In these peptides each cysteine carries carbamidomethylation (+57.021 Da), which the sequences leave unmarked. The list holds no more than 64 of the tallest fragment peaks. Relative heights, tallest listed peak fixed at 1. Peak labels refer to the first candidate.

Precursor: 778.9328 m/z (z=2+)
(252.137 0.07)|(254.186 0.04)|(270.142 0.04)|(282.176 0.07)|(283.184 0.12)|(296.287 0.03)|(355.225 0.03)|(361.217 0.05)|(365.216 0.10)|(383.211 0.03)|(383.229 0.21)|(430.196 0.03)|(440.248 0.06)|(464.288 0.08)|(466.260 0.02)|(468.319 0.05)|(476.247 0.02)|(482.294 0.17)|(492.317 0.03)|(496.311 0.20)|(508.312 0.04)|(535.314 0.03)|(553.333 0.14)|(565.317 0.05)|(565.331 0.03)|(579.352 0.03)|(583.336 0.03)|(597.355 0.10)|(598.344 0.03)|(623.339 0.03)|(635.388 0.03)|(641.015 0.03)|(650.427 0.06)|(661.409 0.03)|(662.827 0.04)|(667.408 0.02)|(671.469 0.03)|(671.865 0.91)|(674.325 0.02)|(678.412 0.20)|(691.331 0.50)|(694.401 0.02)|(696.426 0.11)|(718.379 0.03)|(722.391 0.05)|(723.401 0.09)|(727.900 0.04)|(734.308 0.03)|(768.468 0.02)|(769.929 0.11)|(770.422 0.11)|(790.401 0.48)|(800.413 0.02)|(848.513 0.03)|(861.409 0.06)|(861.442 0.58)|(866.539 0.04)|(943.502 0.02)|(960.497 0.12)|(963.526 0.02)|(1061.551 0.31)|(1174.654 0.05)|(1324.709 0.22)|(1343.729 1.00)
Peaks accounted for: {"TPA internal": 270.142, "y3": 361.217, "b4-H2O": 365.216, "b4": 383.229, "a5": 468.319, "y4": 476.247, "PALTV internal": 482.294, "b5": 496.311, "PALTVA internal": 553.333, "b6-H2O": 579.352, "b6": 597.355, "y12++": 623.339, "y13++": 671.865, "b7-H2O": 678.412, "y6": 691.331, "b7": 696.426, "y14++": 722.391, "precursor-H2O++": 769.929, "precursor-NH3++": 770.422, "y7": 790.401, "b9-H2O": 848.513, "y8": 861.442, "b9": 866.539, "y9": 960.497, "y10": 1061.551, "y11": 1174.654, "y13-H2O": 1324.709}
Candidate peptides:
* ITPALTVAVSQDVSR (0.99)
Error: -3.8 ppm; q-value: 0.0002; Source protein: Outer membrane autotransporter barrel domain protein (Amuc_0687, B2UPY9); Residues: 963-977; Species: Akkermansia muciniphila; Peptide ends: one end was not made by the enzyme; Residues whose order the peaks leave open: S10-Q11, V13-R15

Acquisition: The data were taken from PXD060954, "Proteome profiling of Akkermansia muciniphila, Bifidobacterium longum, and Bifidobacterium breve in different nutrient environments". Species of origin: Akkermansia muciniphila ATCC BAA-835. Recorded for this sample: strain: ATCC BAA-835; treatment: monoculture; medium: BHI base medium; material: cell pellet; time: 24 h. Cleaved with trypsin. Measured on timsTOF Pro.